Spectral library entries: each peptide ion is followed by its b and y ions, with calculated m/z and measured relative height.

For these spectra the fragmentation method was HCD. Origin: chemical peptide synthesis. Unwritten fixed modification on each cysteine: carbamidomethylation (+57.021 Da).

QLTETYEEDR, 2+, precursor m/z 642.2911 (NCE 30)
Mz:175.119 | i:18 | ann:y1
Mz:242.150 | i:19 | ann:b2
Mz:290.146 | i:9 | ann:y2
Mz:343.198 | i:6 | ann:b3
Mz:356.151 | i:1 | ann:y5^2+
Mz:406.675 | i:1 | ann:y6^2+
Mz:419.188 | i:17 | ann:y3
Mz:521.720 | i:1 | ann:y8^2+
Mz:548.231 | i:33 | ann:y4
Mz:711.294 | i:52 | ann:y5
Mz:812.342 | i:69 | ann:y6
Mz:941.385 | i:34 | ann:y7
Mz:1042.432 | i:100 | ann:y8
Mz:1155.516 | i:7 | ann:y9

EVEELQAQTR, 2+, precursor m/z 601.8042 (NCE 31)
Mz:175.119 | i:18 | ann:y1
Mz:229.118 | i:30 | ann:b2
Mz:276.167 | i:18 | ann:y2
Mz:358.161 | i:14 | ann:b3
Mz:358.706 | i:5 | ann:y6^2+
Mz:404.225 | i:24 | ann:y3
Mz:475.262 | i:71 | ann:y4
Mz:487.203 | i:12 | ann:b4
Mz:603.321 | i:100 | ann:y5
Mz:716.405 | i:60 | ann:y6
Mz:845.448 | i:43 | ann:y7
Mz:974.490 | i:70 | ann:y8

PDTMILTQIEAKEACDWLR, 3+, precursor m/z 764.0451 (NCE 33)
Mz:175.119 | i:23 | ann:y1
Mz:213.087 | i:92 | ann:b2
Mz:288.203 | i:8 | ann:y2
Mz:314.135 | i:100 | ann:b3
Mz:445.175 | i:45 | ann:b4
Mz:474.282 | i:47 | ann:y3
Mz:539.261 | i:13 | ann:y8^2+
Mz:558.259 | i:30 | ann:b5
Mz:574.779 | i:14 | ann:y9^2+
Mz:589.309 | i:9 | ann:y4
Mz:639.301 | i:9 | ann:y10^2+
Mz:671.343 | i:15 | ann:b6
Mz:695.843 | i:15 | ann:y11^2+
Mz:749.340 | i:24 | ann:y5
Mz:759.872 | i:18 | ann:y12^2+
Mz:772.391 | i:2 | ann:b7
Mz:810.396 | i:63 | ann:y13^2+
Mz:820.377 | i:52 | ann:y6
Mz:866.938 | i:92 | ann:y14^2+
Mz:900.450 | i:8 | ann:b8
Mz:923.480 | i:58 | ann:y15^2+
Mz:949.420 | i:76 | ann:y7
Mz:989.000 | i:29 | ann:y16^2+
Mz:1013.534 | i:3 | ann:b9
Mz:1039.524 | i:33 | ann:y17^2+
Mz:1077.515 | i:44 | ann:y8
Mz:1097.038 | i:28 | ann:y18^2+
Mz:1148.552 | i:47 | ann:y9
Mz:1277.594 | i:63 | ann:y10
Mz:1390.678 | i:31 | ann:y11
Mz:1518.737 | i:10 | ann:y12
Mz:1619.785 | i:11 | ann:y13

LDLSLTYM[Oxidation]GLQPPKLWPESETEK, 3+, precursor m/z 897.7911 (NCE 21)
Mz:147.113 | i:2 | ann:y1
Mz:229.118 | i:19 | ann:b2
Mz:342.202 | i:15 | ann:b3
Mz:410.190 | i:3 | ann:y7^2+
Mz:429.234 | i:20 | ann:b4
Mz:542.318 | i:12 | ann:b5
Mz:643.366 | i:7 | ann:b6
Mz:672.346 | i:2 | ann:y11^2+
Mz:720.872 | i:100 | ann:y12^2+
Mz:784.901 | i:8 | ann:y13^2+
Mz:787.418 | i:2 | ann:b14^2+
Mz:806.429 | i:3 | ann:b7
Mz:819.373 | i:15 | ann:y7
Mz:841.443 | i:3 | ann:y14^2+
Mz:843.960 | i:4 | ann:b15^2+
Mz:869.954 | i:30 | ann:y15^2+
Mz:937.000 | i:4 | ann:b16^2+
Mz:943.472 | i:30 | ann:y16^2+
Mz:953.465 | i:3 | ann:b8
Mz:985.526 | i:4 | ann:b17^2+
Mz:1005.452 | i:7 | ann:y8
Mz:1025.004 | i:46 | ann:y17^2+
Mz:1075.527 | i:88 | ann:y18^2+
Mz:1118.536 | i:3 | ann:y9
Mz:1123.570 | i:4 | ann:b10
Mz:1132.069 | i:32 | ann:y19^2+
Mz:1175.585 | i:38 | ann:y20^2+
Mz:1232.127 | i:8 | ann:y21^2+
Mz:1251.629 | i:17 | ann:b11
Mz:1289.641 | i:5 | ann:y22^2+
Mz:1440.737 | i:4 | ann:y12

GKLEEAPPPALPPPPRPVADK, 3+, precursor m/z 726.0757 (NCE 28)
Mz:147.113 | i:3 | ann:y1
Mz:186.124 | i:4 | ann:b2
Mz:299.208 | i:1 | ann:b3
Mz:411.721 | i:11 | ann:b8^2+
Mz:428.250 | i:2 | ann:b4
Mz:440.256 | i:8 | ann:y8^2+
Mz:460.248 | i:9 | ann:b9^2+
Mz:488.782 | i:15 | ann:y9^2+
Mz:495.766 | i:10 | ann:b10^2+
Mz:529.298 | i:2 | ann:y5
Mz:537.309 | i:100 | ann:y10^2+
Mz:552.308 | i:3 | ann:b11^2+
Mz:557.293 | i:2 | ann:b5
Mz:593.851 | i:2 | ann:y11^2+
Mz:600.835 | i:2 | ann:b12^2+
Mz:628.330 | i:12 | ann:b6
Mz:725.383 | i:25 | ann:b7
Mz:774.948 | i:24 | ann:y15^2+
Mz:782.452 | i:2 | ann:y7
Mz:810.467 | i:3 | ann:y16^2+
Mz:874.988 | i:2 | ann:y17^2+
Mz:879.505 | i:10 | ann:y8
Mz:976.557 | i:22 | ann:y9
Mz:990.525 | i:23 | ann:b10
Mz:1073.610 | i:38 | ann:y10
Mz:1103.609 | i:37 | ann:b11